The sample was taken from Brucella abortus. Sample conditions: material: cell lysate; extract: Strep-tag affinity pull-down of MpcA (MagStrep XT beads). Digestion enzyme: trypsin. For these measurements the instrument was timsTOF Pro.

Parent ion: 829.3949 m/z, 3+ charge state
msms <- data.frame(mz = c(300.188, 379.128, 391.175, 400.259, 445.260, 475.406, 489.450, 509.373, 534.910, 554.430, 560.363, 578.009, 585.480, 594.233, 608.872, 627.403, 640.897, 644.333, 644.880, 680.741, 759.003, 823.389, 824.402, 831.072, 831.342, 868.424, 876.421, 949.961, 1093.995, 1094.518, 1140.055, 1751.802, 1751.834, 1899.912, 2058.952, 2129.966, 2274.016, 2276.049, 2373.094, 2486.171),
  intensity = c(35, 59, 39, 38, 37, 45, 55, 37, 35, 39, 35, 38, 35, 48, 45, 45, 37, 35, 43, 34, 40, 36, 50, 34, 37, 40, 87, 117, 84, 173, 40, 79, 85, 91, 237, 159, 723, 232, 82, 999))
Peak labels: p 2486.171; y23 2274.016; y20 2058.952; y21 2129.966; y19^2 949.961; y18^2 876.421; y18 1751.834; y22^2 1093.995; y24 2373.094; b18-H2O 1751.802; p-H2O^3 823.389; b3 300.188
Call: LVSGAC[+57.0215]FASVGAVSNPDHGNINDGK - high
Modified residues: carbamidomethylation on C6
Molecular formula: C104H164N32O37S
Calculated monoisotopic mass: 2485.1656 Da
Precursor mass error: -1.1 ppm
Intensity explained: 64%
Backbone bonds with an ion: 7 of 24
Organism: Brucella abortus
Stretches of unproven order: A8-K25